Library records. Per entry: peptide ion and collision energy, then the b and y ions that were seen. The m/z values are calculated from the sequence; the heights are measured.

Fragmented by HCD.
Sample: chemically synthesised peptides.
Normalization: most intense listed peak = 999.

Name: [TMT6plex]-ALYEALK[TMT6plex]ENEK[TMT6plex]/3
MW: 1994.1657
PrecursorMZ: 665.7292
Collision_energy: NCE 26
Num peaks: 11
301.2073 333 b1
376.2757 333 y1
414.2914 333 b2
619.3613 333 y3
624.3918 666 b7++
645.3951 999 y7++
688.9131 666 b8++
706.3973 333 b4
791.4481 666 y9++
810.4559 666 b10++
847.9901 666 y10++

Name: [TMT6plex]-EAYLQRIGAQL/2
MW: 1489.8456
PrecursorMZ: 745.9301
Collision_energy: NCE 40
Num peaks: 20
132.1019 50 y1
260.1605 70 y2
359.2128 729 b1
388.2191 30 y4
430.2499 559 b2
495.7821 240 b6++
501.3031 40 y5
531.3087 40 y9++
552.3242 30 b7++
580.8349 60 b8++
593.3132 999 b3
616.3535 110 b9++
657.4042 90 y6
680.3828 140 b10++
706.3973 709 b4
785.4628 180 y7
834.4559 300 b5
898.5469 140 y8
1061.6102 170 y9
1132.6473 370 y10

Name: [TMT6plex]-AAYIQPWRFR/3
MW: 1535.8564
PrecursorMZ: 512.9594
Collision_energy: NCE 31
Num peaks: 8
175.1190 250 y1
372.2444 250 b2
381.2139 250 y5++
535.3077 999 b3
608.3455 125 b8++
648.3918 624 b4
761.4205 375 y5
776.4504 125 b5

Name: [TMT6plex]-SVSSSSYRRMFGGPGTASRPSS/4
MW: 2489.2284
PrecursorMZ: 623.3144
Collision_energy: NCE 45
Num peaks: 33
106.0499 80 y1
193.0819 160 y2
290.1347 779 y3
317.2022 509 b1
413.8929 160 b9+++
416.2707 529 b2
430.2170 100 y9++
446.2358 180 y4
503.3027 450 b3
533.2678 509 y5
542.2852 180 b8++
544.6102 120 b13+++
576.2863 40 y16+++
576.9612 70 b14+++
590.3347 340 b4
595.9683 170 b15+++
604.3049 629 y6
605.2969 230 y17+++
629.6509 180 b16+++
634.3076 80 y18+++
653.3299 140 b17+++
682.3406 180 b18+++
692.3290 50 y20+++
704.3435 90 y14++
705.3526 420 y7
725.3517 60 y21+++
762.3741 999 y8
764.3987 280 b6
859.4268 220 y9
916.4483 90 y10
927.4621 60 b7
973.4697 120 y11
1120.5382 60 y12

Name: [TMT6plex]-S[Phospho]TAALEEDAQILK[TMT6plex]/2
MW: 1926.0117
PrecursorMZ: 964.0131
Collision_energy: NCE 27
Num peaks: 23
376.2757 999 y1
397.1686 599 b1
489.3598 559 y2
498.2162 90 b2
569.2534 330 b3
602.4438 230 y3
640.2905 519 b4
730.5024 120 y4
753.3745 360 b5
801.5396 829 y5
882.4171 280 b6
916.5665 290 y6
1011.4597 150 b7
1045.6091 270 y7
1126.4867 330 b8
1174.6517 190 y8
1197.5238 30 b9
1287.7357 150 y9
1325.5824 40 b10
1429.8099 70 y11
1438.6664 50 b11
1530.8577 80 y12
1551.7505 70 b12

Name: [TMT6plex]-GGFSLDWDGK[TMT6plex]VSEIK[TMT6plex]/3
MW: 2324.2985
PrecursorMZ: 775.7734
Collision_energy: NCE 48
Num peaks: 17
287.1917 509 b1
344.2131 699 b2
376.2757 999 y1
489.3598 390 y2
491.2816 639 b3
578.3136 719 b4
609.8947 60 y7++
618.4024 90 y3
667.4082 40 y8++
691.3976 150 b5
705.4344 240 y4
761.4088 50 b10++
804.5028 110 y5
806.4246 769 b6
992.5039 40 b7
1107.5309 120 b8
1164.5522 40 b9

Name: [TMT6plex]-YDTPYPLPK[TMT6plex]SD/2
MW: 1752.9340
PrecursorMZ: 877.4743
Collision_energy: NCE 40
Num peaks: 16
393.2336 200 b1
443.2658 20 y6++
508.2605 979 b2
578.3347 70 y3
609.3082 320 b3
675.3875 999 y4
706.3609 50 b4
767.4395 10 b9++
788.4716 60 y5
869.4243 220 b5
885.5243 260 y6
966.4770 40 b6
1048.5876 30 y7
1079.5610 60 b7
1145.6404 40 y8
1246.6881 20 y9

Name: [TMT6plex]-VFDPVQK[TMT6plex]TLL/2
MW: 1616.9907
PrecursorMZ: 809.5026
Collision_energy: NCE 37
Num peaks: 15
329.2386 400 b1
476.3070 140 b2
591.3340 999 b3
636.8895 100 b7++
687.4133 130 b8++
688.3867 50 b4
703.4915 90 y4
743.9553 80 b9++
787.4551 60 b5
831.5501 90 y5
915.5137 40 b6
930.6185 20 y6
1027.6713 390 y7
1142.6982 40 y8
1289.7666 70 y9

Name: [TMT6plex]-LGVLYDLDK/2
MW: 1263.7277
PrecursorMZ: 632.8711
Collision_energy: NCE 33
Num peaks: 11
147.1128 480 y1
262.1397 649 y2
343.2543 210 b1
375.2238 340 y3
490.2508 90 y4
499.3441 440 b3
612.4282 599 b4
775.4915 100 b5
890.5185 999 b6
1003.6025 90 b7
1118.6295 290 b8

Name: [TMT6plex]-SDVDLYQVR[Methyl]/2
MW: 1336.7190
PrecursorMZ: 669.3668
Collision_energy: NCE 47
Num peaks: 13
189.1346 440 y1
288.2030 50 y2
317.2022 80 b1
416.2616 20 y3
432.2292 390 b2
531.2976 90 b3
579.3250 30 y4
646.3245 999 b4
692.4090 150 y5
759.4086 260 b5
807.4359 20 y6
906.5043 40 y7
922.4719 60 b6

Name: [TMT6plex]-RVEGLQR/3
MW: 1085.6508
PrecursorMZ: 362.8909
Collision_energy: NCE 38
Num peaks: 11
175.1190 999 y1
193.6393 200 b1++
303.1775 300 y2
307.6948 150 b3++
336.2055 300 b4++
392.7476 170 b5++
456.7769 220 b6++
473.2831 480 y4
602.3256 220 y5
671.4038 90 b4
701.3940 110 y6

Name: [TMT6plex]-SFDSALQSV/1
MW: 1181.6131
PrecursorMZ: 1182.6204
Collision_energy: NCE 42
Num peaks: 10
118.0863 10 y1
317.2022 320 b1
446.2609 20 y4
464.2707 120 b2
579.2976 999 b3
666.3297 480 b4
719.3570 40 y7
737.3668 210 b5
850.4508 40 b6
978.5094 10 b7

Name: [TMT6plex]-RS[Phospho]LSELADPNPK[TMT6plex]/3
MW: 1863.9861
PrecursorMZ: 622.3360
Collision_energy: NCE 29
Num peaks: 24
237.1679 70 y2++
277.1385 30 b2++
294.1894 10 y3++
342.7157 160 y4++
376.2757 120 y1
377.1965 30 b4++
386.2713 20 b1
400.2292 20 y5++
441.7178 180 b5++
473.3285 739 y2
498.2599 190 b6++
533.7784 150 b7++
587.3714 90 y3
591.2919 999 b8++
639.8182 20 b9++
684.4242 539 y4
696.8397 50 b10++
799.4511 50 y5
870.4882 30 y6
882.4283 10 b5
983.5723 10 y7
995.5125 10 b6
1066.5496 20 b7
1181.5765 50 b8